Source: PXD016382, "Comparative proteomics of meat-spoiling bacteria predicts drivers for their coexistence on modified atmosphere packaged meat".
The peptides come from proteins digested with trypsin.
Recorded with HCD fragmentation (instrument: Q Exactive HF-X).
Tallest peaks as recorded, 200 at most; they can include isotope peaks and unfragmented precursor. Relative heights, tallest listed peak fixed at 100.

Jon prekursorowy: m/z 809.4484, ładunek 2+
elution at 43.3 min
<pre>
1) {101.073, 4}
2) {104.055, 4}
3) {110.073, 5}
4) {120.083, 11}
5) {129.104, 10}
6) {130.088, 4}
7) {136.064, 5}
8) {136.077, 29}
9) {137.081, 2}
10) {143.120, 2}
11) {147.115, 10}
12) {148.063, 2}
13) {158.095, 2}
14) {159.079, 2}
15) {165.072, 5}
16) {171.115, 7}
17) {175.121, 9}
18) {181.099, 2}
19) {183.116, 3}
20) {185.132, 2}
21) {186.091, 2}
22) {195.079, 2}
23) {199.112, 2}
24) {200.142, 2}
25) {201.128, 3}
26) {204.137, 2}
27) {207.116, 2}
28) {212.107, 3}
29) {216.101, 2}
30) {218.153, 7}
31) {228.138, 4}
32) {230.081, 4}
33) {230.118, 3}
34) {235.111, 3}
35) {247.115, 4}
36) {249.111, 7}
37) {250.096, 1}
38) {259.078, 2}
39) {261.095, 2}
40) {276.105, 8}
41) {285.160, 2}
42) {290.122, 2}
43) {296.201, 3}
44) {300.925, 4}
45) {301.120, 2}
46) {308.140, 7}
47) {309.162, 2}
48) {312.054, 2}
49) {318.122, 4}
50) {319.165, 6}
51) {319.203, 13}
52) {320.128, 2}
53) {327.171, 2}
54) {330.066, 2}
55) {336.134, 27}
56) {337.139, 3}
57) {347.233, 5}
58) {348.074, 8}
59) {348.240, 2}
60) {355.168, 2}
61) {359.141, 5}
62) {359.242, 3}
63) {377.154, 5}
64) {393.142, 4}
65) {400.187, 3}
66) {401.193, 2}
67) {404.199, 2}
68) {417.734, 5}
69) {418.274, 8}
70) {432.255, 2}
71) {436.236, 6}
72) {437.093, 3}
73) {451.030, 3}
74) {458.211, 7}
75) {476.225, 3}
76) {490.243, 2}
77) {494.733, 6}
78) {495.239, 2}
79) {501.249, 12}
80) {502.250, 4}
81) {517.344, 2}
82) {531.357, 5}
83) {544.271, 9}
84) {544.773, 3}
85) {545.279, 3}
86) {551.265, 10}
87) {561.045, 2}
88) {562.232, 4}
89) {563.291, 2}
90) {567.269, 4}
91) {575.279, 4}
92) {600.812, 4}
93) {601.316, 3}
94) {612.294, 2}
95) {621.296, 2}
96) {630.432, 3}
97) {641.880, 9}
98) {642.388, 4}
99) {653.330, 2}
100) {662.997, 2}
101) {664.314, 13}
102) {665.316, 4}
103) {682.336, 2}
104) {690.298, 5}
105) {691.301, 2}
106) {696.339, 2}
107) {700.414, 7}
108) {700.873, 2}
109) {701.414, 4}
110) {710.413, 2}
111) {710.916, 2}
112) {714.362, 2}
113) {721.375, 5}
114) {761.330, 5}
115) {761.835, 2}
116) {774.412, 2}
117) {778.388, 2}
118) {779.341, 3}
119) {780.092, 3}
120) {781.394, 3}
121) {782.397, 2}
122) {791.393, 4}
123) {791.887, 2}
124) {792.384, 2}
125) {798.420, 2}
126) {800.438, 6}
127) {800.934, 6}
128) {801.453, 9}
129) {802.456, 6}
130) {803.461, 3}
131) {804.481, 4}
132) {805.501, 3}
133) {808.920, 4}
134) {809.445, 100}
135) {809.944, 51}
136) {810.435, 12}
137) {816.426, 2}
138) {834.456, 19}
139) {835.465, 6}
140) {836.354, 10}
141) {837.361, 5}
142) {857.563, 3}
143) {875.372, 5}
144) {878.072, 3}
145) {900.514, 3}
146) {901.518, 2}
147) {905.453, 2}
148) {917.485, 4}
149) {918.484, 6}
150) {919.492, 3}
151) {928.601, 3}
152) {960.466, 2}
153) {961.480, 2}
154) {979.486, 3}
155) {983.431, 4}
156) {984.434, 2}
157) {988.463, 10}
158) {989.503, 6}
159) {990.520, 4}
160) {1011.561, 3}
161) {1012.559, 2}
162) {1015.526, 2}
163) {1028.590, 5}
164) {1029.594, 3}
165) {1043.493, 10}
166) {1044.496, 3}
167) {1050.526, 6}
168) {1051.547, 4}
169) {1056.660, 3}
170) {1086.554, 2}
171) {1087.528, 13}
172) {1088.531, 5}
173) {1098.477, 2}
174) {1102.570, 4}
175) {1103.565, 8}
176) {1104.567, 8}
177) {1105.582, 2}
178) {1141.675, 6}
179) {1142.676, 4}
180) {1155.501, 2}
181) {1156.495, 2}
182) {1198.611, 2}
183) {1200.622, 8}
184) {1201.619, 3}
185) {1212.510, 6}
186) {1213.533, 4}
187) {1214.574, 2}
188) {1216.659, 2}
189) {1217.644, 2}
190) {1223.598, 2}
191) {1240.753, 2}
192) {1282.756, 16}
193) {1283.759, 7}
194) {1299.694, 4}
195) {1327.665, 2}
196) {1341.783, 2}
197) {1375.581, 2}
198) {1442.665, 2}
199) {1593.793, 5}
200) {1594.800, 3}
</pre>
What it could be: {"[Gln->pyro-Glu]-QSHPEQANIVIVTAK": 0.99}
Monoisotopic mass: 1616.8522 Da
Mass error: +18.5 ppm
Bond coverage: 12 of 14
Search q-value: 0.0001
Measured neutral mass: 1616.882 Da
Stretches of unproven order: Q1-S2, P4-E5
Fragment matches:
  101.073 Imm-Q
  110.073 Imm-H
  129.104 y1-H2O
  130.088 y1-NH3
  147.115 y1
  200.142 y2-H2O
  201.128 y2-NH3
  218.153 y2
  308.140 a3
  318.122 b3-H2O
  319.203 y3
  336.134 b3
  337.139 b3 13C
  355.168 internal PEQ
  418.274 y4
  494.733 b9(2+)
  495.239 b9(2+) 13C
  531.357 y5
  544.271 b10(2+)
  544.773 b10(2+) 13C
  545.279 b10(2+) 13C2
  562.232 b5
  600.812 b11(2+)
  601.316 b11(2+) 13C
  630.432 y6
  641.880 y12(2+)
  642.388 y12(2+) 13C
  653.330 internal PEQANI
  690.298 b6
  691.301 b6 13C
  700.873 b13(2+)
  710.413 y13(2+)
  710.916 y13(2+) 13C
  761.330 b7
  800.438 precursor-H2O(2+)
  800.934 precursor-H2O(2+) 13C
  809.445 precursor(2+)
  809.944 precursor(2+) 13C
  857.563 y8
  875.372 b8
  928.601 y9
  960.466 a9
  988.463 b9
  1056.660 y10
  1087.528 b10
  1088.531 b10 13C
  1200.622 b11
  1201.619 b11 13C
  1282.756 y12
  1283.759 y12 13C
  1299.694 b12